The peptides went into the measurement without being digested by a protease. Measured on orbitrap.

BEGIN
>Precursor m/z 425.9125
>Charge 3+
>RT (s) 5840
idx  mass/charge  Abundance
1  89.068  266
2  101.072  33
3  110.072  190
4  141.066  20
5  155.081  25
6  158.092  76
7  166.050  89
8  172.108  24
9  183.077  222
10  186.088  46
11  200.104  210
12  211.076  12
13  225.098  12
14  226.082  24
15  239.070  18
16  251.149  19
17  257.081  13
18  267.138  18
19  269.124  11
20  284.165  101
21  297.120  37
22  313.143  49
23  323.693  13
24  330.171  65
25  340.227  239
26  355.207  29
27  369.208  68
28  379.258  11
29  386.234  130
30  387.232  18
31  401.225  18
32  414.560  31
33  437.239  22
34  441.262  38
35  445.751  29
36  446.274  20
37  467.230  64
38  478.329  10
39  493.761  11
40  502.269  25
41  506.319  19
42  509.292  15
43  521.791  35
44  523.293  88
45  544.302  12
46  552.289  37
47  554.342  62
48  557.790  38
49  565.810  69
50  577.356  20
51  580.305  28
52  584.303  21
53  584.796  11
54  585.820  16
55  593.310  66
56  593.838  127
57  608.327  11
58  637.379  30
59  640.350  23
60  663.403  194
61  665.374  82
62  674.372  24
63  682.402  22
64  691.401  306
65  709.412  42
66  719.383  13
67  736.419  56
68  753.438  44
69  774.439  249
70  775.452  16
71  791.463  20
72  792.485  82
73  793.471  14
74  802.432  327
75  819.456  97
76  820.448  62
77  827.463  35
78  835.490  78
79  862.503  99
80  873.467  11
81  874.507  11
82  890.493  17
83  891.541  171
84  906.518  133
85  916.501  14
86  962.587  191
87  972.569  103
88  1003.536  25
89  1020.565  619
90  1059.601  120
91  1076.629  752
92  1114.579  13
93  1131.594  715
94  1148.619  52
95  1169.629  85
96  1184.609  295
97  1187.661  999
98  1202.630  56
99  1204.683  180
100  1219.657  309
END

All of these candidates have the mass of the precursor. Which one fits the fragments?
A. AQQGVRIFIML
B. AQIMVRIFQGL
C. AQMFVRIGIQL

Option A, AQQGVRIFIML. Looking at matched b and y ions, we get 9 for A, 4 for B and 3 for C.

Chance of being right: 95%
What each peak is: imm(Q) (101.07), a(2) (172.11), b(2)-NH3 (183.08), b(2) (200.10), y(7)^2+ (446.27), b(5)-NH3 (467.23), y(4) (523.29), b(6) (640.35), b(7)-NH3 (736.42), b(7) (753.44), y(6)-NH3 (775.45), y(6) (792.49), y(7)-NH3 (874.51), y(7) (891.54), y(9)-NH3 (1059.60), y(9) (1076.63), y(10)-NH3 (1187.66), y(10) (1204.68)